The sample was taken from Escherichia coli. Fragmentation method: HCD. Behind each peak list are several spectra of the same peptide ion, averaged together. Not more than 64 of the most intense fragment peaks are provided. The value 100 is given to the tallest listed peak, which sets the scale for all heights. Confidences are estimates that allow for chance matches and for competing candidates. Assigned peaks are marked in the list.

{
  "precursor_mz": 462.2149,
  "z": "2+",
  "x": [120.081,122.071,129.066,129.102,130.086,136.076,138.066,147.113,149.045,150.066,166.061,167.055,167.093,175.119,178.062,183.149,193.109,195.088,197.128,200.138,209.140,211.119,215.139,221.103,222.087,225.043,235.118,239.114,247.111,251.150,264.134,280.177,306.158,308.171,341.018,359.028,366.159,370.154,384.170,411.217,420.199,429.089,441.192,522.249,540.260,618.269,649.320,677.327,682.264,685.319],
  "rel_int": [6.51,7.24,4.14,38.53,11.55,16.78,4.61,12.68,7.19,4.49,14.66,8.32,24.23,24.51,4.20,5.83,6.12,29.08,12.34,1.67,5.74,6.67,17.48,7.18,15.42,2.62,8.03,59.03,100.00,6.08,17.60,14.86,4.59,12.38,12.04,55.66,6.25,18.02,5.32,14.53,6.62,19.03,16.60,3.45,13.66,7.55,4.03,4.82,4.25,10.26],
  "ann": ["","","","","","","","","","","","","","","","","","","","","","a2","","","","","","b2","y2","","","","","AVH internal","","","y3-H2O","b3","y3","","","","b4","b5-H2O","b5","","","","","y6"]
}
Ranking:
- THMAVHPM - very high
Elemental formula: C39H62N12O10S2 | Calculated mass: 922.4153 Da | Explained intensity: 35% | Bond coverage: 5 of 7 | Organism: Escherichia coli